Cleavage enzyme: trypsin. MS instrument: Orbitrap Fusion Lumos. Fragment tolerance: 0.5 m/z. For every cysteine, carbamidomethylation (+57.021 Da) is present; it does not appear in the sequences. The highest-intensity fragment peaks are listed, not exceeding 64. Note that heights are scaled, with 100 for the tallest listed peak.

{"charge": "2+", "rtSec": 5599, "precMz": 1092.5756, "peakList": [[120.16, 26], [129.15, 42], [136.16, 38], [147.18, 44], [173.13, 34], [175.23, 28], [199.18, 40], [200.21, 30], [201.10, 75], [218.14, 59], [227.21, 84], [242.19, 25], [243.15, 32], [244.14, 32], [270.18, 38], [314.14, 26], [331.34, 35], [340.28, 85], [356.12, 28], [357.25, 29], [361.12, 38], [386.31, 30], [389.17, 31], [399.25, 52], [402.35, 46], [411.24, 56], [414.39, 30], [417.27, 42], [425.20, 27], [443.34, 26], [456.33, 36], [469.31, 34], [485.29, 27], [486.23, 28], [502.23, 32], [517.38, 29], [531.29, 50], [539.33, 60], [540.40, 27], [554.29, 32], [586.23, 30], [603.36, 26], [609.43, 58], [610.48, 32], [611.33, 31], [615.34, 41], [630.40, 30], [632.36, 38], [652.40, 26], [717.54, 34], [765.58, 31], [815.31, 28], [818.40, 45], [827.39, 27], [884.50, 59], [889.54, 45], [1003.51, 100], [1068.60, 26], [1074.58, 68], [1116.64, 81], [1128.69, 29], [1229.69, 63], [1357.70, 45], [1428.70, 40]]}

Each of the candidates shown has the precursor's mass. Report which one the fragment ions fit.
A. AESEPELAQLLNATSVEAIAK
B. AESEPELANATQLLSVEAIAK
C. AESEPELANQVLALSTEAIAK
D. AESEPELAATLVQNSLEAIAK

A, i.e. AESEPELAQLLNATSVEAIAK.

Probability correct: 0.99
Fragment assignments:
129.15: y1-H2O
147.18: y1
173.13: a2
201.10: b2
218.14: y2
270.18: b3-H2O
314.14: y3-NH3
331.34: y3
402.35: y4
417.27: b4
486.23: a5
502.23: y10++
531.29: y5
615.34: y12++ or a6
630.40: y6
717.54: y7
818.40: y8
827.39: b8
884.50: y17++
889.54: y9
1003.51: y10
1068.60: b10
1116.64: y11
1229.69: y12
1357.70: y13
1428.70: y14